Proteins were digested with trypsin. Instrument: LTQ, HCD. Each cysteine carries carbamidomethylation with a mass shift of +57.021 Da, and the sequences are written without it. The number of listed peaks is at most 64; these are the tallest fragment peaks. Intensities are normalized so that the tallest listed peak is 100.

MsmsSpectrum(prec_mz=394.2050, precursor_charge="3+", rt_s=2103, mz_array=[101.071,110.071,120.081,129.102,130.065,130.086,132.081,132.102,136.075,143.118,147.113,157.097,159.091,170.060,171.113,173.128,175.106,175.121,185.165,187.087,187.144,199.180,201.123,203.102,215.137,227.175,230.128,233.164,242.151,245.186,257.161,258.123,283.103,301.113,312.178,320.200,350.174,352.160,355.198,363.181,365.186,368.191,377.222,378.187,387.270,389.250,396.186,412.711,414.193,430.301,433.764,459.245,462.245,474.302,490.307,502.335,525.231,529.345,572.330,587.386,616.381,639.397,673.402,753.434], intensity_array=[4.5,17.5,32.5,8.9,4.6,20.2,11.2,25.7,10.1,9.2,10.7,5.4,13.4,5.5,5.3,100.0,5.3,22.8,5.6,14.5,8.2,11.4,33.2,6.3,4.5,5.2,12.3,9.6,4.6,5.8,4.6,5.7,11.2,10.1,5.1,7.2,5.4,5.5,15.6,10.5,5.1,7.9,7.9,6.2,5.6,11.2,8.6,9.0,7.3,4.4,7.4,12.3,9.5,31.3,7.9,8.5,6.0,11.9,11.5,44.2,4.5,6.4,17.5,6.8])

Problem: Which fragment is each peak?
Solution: y1 +R (175.121), y2 +H (312.178), y3 +F (459.245), y3^2 (230.128), y4 +L (572.330), y5^2 +H (355.198), y6^2 +D (412.711), y7^2 +V (462.245), b2 +AW (258.123), int(VDH) (352.160), immonium H (110.071), immonium F (120.081), immonium W (159.091)

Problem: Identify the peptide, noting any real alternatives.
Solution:
  AWVDHLFHR, very high
Probably co-isolated: TTLLNHILTR, charge 3, m/z 394.57; its peaks: b2 (203.102), y3 (389.250), y4 (502.335), y5 (639.397), y6 (753.434)